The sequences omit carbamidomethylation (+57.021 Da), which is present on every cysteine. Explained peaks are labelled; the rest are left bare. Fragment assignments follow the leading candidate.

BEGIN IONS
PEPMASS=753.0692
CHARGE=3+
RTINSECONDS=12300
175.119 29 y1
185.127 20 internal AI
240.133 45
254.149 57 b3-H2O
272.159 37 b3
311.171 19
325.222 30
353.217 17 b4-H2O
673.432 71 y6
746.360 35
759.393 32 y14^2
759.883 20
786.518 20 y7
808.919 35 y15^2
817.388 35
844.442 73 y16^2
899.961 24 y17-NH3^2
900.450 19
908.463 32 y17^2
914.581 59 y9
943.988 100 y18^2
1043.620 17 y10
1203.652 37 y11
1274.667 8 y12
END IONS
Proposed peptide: LGTVAQAVDQACEGAISAVLKR
P(correct): 99%
Not ruled out: none
PTMs: only the fixed ones | Chemical formula: C95H165N29O32S | Explained intensity: 77% | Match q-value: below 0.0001 | Protein: Probable cytosol aminopeptidase (pepA, Q88P73) | Protein positions: 28-49 | Taxon: Pseudomonas putida

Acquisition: Taxonomy: Pseudomonas putida KT2440. The sample: strain: PaW85 (KT2440 isogenic); material: whole cells; genotype: wild type; medium: M9 glucose + casamino acids; time: mid-log phase. Proteolytic enzyme: trypsin. Run on LTQ Orbitrap XL.